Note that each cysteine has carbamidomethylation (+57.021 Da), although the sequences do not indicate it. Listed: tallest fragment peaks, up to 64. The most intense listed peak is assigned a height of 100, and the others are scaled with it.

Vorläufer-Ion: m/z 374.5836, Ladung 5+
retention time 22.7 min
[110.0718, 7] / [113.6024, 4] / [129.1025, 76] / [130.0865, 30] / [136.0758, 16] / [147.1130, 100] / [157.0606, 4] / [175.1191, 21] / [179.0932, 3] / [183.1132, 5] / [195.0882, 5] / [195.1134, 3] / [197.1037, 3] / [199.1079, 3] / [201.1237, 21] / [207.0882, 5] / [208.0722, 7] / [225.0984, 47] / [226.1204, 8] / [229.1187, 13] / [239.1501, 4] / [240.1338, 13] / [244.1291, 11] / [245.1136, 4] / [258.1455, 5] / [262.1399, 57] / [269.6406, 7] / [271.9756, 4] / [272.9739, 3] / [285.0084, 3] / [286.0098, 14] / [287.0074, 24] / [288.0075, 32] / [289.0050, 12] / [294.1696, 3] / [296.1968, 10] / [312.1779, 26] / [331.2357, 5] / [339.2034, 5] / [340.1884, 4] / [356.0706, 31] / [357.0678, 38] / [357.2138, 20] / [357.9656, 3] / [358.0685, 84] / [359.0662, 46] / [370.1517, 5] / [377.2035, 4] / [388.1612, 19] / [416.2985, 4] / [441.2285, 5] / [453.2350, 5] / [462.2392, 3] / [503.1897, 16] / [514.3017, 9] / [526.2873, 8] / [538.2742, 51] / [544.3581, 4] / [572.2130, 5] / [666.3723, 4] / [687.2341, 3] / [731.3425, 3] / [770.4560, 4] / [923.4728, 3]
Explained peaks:
175.1191	y1 +R
312.1779	y2 +H
538.2742	y4 +PE
269.6406	y4^2
666.3723	y5 +K
923.4728	y7 +EQ
462.2392	y7^2
526.2873	y8^2 +K
225.0984	b2 +SH
388.1612	b3 +Y
503.1897	b4 +D
294.1696	y2-H2O
453.2350	y7-H2O^2
207.0882	b2-H2O
370.1517	b3-H2O
572.2130	b5-H2O
687.2341	b6-H2O
197.1037	a2
357.2138	DIK internal
514.3017	KEQK internal
110.0718	H immonium
136.0758	Y immonium
Top hit: SHYDSDIKEQKPEHR (confidence 99%)
Mods: none
Chemical formula: C79H121N25O28
Calculated monoisotopic mass: 1867.8813 Da
Taxon: Homo sapiens

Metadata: Organism of origin: Homo sapiens. Fragmentation = HCD.